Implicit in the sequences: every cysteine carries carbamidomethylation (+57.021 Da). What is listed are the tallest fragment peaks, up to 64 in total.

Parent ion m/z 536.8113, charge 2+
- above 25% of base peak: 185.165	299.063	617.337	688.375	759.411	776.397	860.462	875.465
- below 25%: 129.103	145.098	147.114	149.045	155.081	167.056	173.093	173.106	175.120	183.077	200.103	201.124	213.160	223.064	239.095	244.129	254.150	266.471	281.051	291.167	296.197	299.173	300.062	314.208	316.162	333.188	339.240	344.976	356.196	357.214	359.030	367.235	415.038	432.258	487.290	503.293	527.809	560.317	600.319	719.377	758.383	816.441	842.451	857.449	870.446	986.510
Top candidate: LVTAAGGAVTGR
Assignment confidence: very high, 99%
Modifications: none
Chemical formula: C45H81N15O15
Theoretical neutral mass: 1071.6037 Da
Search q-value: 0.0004
Observed mass: 1071.608 Da
Fragment ions:
y1 175.120
y3 333.188
y4 432.258
y5 503.293
y6 560.317
y7 617.337
y8 688.375
y9 759.411
y10 860.462
b2 213.160
b3 314.208
y3-NH3 316.162
y10-H2O 842.451
b3-H2O 296.197
b4-H2O 367.235
a2 185.165
parent-H2O++ 527.809
int(TA-CO) 145.098
int(TA-H2O) 155.081
int(TA) 173.093
int(AAG) 200.103
int(VT) 201.124
int(TAA) 244.129

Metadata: Enzymatic digestion was performed using trypsin. For these measurements the instrument was Q Exactive and fragmentation was done by HCD.